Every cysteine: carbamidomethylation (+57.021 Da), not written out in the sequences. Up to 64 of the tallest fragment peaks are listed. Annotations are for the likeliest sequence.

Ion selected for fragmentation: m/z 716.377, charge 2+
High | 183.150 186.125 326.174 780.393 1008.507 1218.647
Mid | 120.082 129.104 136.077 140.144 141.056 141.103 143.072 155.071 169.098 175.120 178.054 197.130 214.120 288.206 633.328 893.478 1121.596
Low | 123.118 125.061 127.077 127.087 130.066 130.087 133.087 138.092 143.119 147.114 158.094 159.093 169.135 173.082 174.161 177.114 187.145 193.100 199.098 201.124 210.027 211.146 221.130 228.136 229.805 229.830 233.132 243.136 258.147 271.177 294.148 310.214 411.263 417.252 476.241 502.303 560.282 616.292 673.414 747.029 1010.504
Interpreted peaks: [(1218.647, "y10"), (1008.507, "y8"), (183.150, "PI-CO internal"), (186.125, "a2"), (326.174, "PID internal"), (780.393, "y6"), (893.478, "y7"), (120.082, "imm F"), (175.120, "y1"), (1121.596, "y9"), (633.328, "y5"), (214.120, "b2"), (288.206, "y2"), (197.130, "VP internal"), (211.146, "PI internal"), (169.135, "VP-CO internal"), (158.094, "y1-NH3"), (243.136, "EI internal"), (417.252, "y3"), (310.214, "VPI internal"), (616.292, "y5-NH3"), (294.148, "b3-NH3"), (271.177, "y2-NH3")]
Candidate: NVPIDIFSEEIR, 95%; else NVPLDIFSEEIR, 5%
Modified residues: none
Formula: C64H102N16O21
Theoretical neutral mass: 1430.7405 Da
Explained intensity: 61%
Bond coverage: 9 of 11
Cleavage: one end was not made by the enzyme
Residues the ladder does not order: N1-V2, S8-E9

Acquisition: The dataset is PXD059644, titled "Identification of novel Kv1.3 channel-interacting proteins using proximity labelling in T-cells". Organism of origin: Homo sapiens. Conditions of this sample: strain: Jurkat clone E6-1; material: cells; medium: RPMI-1640 with 10% FBS. Cleaved with trypsin. Data acquired on Q Exactive. Fragment m/z values are singly charged equivalents where a charge could be assigned, and as recorded otherwise.